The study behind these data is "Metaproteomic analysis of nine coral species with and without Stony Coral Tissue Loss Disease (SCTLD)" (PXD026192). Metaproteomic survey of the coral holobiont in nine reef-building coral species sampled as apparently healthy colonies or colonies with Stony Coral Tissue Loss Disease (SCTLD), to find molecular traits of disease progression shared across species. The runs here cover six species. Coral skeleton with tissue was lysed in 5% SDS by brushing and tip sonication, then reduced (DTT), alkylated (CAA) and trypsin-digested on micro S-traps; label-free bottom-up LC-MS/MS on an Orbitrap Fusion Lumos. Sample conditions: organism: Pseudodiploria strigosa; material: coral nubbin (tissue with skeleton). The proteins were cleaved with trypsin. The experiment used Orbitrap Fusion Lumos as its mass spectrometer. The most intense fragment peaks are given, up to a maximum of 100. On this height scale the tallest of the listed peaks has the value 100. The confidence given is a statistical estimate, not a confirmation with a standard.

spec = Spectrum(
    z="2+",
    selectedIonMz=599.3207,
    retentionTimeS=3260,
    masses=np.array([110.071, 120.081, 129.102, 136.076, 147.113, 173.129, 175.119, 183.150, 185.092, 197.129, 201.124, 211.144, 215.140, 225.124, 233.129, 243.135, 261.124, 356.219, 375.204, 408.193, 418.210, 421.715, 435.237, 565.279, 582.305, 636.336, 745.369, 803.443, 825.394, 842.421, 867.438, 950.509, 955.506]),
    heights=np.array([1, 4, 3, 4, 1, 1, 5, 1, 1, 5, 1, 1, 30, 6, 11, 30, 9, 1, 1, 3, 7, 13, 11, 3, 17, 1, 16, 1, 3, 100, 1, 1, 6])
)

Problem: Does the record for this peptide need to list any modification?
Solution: No.

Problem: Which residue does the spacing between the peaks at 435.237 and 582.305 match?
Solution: Here the gap is 147.068, a match for phenylalanine (F) with its residue mass of 147.068.

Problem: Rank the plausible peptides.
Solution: ELLPYFPYR - 99%

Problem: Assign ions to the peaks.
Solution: {"842.421": "y(6)", "243.135": "b(2)", "215.140": "a(2)", "582.305": "y(4)", "745.369": "y(5)", "421.715": "y(6) 2+", "435.237": "y(3)", "233.129": "int PY-CO", "261.124": "int PY", "418.210": "y(3)-NH3", "225.124": "b(2)-H2O", "955.506": "y(7)", "175.119": "y(1)", "120.081": "imm(F)", "136.076": "imm(Y)", "825.394": "y(6)-NH3", "565.279": "y(4)-NH3", "408.193": "int PYF", "356.219": "b(3)", "183.150": "int LP-CO", "211.144": "int LP"}

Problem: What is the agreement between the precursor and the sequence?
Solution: Calculated m/z 599.3188 implies an error of +3.2 ppm.

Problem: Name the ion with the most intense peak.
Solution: The peak at m/z 842.421 is assigned to y(6), which represents the last 6 residues (PYFPYR), charge 1+.

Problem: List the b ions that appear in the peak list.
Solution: b2 and b3.